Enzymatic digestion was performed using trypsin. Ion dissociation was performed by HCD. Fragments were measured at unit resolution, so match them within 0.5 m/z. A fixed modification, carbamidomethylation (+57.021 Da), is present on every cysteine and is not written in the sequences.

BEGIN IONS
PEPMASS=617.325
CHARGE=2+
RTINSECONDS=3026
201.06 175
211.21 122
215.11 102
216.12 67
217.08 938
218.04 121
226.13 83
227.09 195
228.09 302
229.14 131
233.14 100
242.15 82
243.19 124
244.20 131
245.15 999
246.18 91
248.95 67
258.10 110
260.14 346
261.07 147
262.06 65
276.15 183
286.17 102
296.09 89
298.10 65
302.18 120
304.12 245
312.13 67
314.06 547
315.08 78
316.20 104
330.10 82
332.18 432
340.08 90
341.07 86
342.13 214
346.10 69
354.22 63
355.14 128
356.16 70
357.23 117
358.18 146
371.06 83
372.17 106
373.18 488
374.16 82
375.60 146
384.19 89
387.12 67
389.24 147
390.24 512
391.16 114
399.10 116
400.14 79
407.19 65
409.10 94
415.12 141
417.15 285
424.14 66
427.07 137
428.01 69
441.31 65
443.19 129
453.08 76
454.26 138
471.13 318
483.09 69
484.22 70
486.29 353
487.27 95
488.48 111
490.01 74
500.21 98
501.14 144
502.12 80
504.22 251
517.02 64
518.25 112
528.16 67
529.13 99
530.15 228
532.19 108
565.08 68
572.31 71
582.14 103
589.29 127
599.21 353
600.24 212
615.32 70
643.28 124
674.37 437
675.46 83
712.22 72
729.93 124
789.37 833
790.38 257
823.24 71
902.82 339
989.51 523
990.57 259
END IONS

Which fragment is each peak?
260.14: y(2)
373.18: y(3)
486.29: y(4)
674.37: y(6)
789.37: y(7)
989.51: y(9)
245.15: b(2)
332.18: b(3)
242.15: y(2)-H2O
227.09: b(2)-H2O
314.06: b(3)-H2O
427.07: b(4)-H2O
599.21: b(6)-H2O
217.08: a(2)
304.12: a(3)
417.15: a(4)
374.16: y(3) 13C
487.27: y(4) 13C
675.46: y(6) 13C
790.38: y(7) 13C
990.57: y(9) 13C

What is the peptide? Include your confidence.
DESLDGMLIIK [high]

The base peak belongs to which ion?
The peak at m/z 245.15 comes from b(2), that is, the first 2 residues (DE), charge 1+.

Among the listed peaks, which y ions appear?
y2, y3, y4, y6, y7 and y9.

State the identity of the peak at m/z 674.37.
The signal at m/z 674.37 is annotated y(6): the last 6 residues (GMLIIK), charge 1+.